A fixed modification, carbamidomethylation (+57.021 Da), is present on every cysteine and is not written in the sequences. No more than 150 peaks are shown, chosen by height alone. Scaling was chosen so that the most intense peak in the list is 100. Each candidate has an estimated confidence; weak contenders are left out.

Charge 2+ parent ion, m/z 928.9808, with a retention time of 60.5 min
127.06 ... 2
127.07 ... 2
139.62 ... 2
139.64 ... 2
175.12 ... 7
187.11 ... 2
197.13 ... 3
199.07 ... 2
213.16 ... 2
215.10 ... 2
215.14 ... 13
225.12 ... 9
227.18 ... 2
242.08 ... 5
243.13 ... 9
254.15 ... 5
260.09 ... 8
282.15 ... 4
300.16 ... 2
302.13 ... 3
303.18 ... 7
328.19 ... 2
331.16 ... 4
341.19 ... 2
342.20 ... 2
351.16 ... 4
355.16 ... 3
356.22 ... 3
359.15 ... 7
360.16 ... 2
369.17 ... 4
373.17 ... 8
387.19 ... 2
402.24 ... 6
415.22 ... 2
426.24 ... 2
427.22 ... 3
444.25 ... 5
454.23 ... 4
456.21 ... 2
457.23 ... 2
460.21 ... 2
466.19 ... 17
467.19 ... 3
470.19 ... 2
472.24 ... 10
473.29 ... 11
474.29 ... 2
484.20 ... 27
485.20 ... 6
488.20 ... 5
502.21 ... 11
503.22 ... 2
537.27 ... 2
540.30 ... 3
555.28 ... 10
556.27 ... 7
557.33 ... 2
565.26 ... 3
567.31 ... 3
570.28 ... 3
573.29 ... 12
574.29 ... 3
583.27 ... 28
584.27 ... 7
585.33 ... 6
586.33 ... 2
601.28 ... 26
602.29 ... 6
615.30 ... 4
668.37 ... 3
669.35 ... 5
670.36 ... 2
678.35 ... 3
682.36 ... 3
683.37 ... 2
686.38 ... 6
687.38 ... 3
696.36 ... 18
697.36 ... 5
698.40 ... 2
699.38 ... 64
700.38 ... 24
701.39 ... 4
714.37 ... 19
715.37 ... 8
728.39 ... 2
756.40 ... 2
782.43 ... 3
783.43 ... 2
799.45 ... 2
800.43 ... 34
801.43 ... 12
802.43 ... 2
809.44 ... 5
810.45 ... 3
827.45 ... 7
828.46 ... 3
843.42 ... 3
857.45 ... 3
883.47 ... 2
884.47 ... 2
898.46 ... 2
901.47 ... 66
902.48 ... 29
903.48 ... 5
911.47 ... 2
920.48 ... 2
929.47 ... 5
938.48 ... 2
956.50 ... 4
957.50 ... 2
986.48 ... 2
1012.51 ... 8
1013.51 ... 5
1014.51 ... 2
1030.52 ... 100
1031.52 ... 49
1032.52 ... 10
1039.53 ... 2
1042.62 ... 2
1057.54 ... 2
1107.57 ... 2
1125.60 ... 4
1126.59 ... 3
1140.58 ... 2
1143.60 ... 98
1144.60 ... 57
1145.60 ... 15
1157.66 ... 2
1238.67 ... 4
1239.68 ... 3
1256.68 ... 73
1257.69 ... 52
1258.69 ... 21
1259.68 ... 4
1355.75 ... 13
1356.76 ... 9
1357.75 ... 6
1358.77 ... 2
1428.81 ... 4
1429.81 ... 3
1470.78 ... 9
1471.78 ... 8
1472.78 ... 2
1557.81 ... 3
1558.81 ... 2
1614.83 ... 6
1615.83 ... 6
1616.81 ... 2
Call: ELGSDVLLETTPEAVQR (99%)
PTMs: none | Mass error: -3.1 ppm | Protein match: Beta-cyclopiazonate dehydrogenase (cpaO, Q2UG11) | Organism: Aspergillus oryzae | Measured neutral mass: 1855.947 Da | Stretches of unproven order: E1-L2, P12-E13
Peak assignments: 175.12 y1, 215.10 internal-DV, 215.14 a2, 225.12 b2-H2O, 242.08 internal-GSD-H2O, 243.13 b2, 260.09 internal-GSD, 282.15 b3-H2O, 300.16 b3, 302.13 internal-SDV, 303.18 y2, 328.19 internal-DVL, 356.22 internal-LLE, 359.15 internal-GSDV, 360.16 internal-GSDV 13C, 369.17 b4-H2O, 373.17 internal-LGSD, 387.19 b4, 402.24 y3, 415.22 internal-SDVL, 473.29 y4, 474.29 y4 13C, 484.20 b5-H2O, 502.21 b5, 503.22 b5 13C, 573.29 a6, 574.29 a6 13C, 583.27 b6-H2O, 584.27 b6-H2O 13C, 601.28 b6, 602.29 b6 13C, 682.36 y6-NH3, 686.38 a7, 687.38 a7 13C, 696.36 b7-H2O, 697.36 b7-H2O 13C, 699.38 y6, 700.38 y6 13C, 701.39 y6 13C2, 714.37 b7, 715.37 b7 13C, 799.45 a8, 800.43 y7, 801.43 y7 13C, 802.43 y7 13C2, 809.44 b8-H2O, 810.45 b8-H2O 13C, 827.45 b8, 883.47 y8-H2O, 884.47 y8-H2O 13C, 901.47 y8, 902.48 y8 13C, 903.48 y8 13C2, 920.48 p-NH3²⁺, 938.48 b9-H2O, 956.50 b9, 957.50 b9 13C, 1012.51 y9-H2O, 1013.51 y9-H2O 13C, 1014.51 y9-H2O 13C2, 1030.52 y9, 1031.52 y9 13C, 1032.52 y9 13C2, 1039.53 b10-H2O, 1057.54 b10, 1125.60 y10-H2O, 1126.59 y10-NH3, 1140.58 b11-H2O, 1143.60 y10, 1144.60 y10 13C, 1145.60 y10 13C2, 1238.67 y11-H2O, 1239.68 y11-H2O 13C, 1256.68 y11, 1257.69 y11 13C, 1258.69 y11 13C2, 1259.68 y11 13C3, 1355.75 y12, 1356.76 y12 13C, 1357.75 y12 13C2, 1358.77 y12 13C3, 1470.78 y13, 1471.78 y13 13C, 1472.78 y13 13C2, 1557.81 y14, 1558.81 y14 13C, 1614.83 y15, 1615.83 y15 13C

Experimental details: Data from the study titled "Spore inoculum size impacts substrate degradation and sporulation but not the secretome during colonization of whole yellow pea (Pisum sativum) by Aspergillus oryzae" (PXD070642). Species listed for the study: Lathyrus oleraceus and Aspergillus oryzae RIB40. Experimental condition: material: aqueous extract of colonized pea; time: 7 days; medium: whole yellow pea (solid-state fermentation). The proteins underwent trypsin digestion. Instrument for these spectra: Orbitrap Exploris 480.